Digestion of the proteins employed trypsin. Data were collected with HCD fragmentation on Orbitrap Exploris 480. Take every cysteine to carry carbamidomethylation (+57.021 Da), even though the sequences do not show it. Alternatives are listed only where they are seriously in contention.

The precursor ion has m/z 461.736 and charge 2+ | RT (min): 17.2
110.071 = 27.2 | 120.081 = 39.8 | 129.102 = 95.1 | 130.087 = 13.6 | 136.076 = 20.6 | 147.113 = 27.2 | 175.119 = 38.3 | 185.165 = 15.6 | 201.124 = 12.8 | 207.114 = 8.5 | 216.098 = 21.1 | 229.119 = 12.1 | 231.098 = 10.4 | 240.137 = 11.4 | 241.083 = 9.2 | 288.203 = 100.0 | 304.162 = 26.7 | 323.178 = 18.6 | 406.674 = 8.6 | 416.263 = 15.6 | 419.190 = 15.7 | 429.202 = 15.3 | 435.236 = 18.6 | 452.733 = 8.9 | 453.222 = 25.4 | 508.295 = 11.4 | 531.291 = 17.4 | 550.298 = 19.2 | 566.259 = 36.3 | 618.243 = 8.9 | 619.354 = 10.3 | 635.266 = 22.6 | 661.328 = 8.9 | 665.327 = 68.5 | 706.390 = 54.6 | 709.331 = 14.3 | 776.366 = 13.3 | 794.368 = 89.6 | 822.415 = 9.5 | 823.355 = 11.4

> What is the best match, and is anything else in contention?
KEDFDLR [firm, 99%]

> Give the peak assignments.
120.081 [imm. F], 175.119 [y1], 201.124 [internal DL-CO], 229.119 [internal DL], 240.137 [b2-H2O], 288.203 [y2], 452.733 [precursor-H2O(2+)], 453.222 [precursor-NH3(2+)], 550.298 [y4], 618.243 [b5-NH3], 635.266 [b5], 665.327 [y5], 794.368 [y6]

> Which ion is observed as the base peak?
You are looking at y2 at m/z 288.203, which corresponds to the last 2 residues (LR), charge 1+.

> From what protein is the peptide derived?
Pleckstrin homology-like domain family B member 2 (Phldb2, Q8K1N2), residues 1113 to 1119.